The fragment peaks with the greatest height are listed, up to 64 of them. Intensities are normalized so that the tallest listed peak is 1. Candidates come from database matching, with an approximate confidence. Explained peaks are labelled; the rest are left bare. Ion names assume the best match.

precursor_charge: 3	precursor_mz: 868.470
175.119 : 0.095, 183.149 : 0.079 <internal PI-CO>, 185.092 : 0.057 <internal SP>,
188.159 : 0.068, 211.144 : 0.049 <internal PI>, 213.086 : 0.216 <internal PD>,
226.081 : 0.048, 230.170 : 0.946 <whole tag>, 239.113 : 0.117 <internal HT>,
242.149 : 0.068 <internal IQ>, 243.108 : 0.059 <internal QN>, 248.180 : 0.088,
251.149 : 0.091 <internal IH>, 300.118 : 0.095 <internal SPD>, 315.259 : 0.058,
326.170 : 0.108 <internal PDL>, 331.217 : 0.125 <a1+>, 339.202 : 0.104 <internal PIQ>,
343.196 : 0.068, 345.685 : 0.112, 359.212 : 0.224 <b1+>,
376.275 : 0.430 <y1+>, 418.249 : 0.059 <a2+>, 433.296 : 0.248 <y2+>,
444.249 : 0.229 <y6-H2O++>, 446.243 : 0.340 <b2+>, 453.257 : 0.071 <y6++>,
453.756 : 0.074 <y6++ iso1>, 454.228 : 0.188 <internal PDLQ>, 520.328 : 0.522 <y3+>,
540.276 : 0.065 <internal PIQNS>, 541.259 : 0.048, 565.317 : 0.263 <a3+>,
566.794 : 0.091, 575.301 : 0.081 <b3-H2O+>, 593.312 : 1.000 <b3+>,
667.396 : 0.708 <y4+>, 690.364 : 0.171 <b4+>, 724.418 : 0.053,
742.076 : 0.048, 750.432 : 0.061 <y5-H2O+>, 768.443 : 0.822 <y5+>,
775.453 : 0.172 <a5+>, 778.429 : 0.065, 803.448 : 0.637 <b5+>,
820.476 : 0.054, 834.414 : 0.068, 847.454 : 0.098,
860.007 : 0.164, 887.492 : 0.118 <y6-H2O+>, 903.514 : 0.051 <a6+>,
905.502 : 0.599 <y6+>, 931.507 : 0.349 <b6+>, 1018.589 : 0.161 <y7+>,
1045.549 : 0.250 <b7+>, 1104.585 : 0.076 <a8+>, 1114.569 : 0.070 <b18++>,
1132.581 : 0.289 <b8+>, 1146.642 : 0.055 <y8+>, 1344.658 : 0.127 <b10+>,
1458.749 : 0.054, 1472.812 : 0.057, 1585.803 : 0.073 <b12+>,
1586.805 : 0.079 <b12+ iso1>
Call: (+229.16)-ESFPIQNSPDLQIHTFSGK(+229.16)
Confidence: almost certain, 99%
Chemical formula: C112[13C]8H185N27[15N]2O35
Calculated monoisotopic mass: 2602.3797 Da
Matched intensity: 89%
Observed mass: 2602.388 Da
Stretches of unproven order: P9-D10

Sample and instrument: Derived from Drosophila melanogaster. Recorded for this sample: run type: fraction series; strain: w1118; material: thorax (skeletal muscle), male; mixed conditions: age 1 week and 8 weeks; fraction: 1. Proteins were subjected to digestion with trypsin. MS/MS on Orbitrap Fusion, fragmentation by HCD.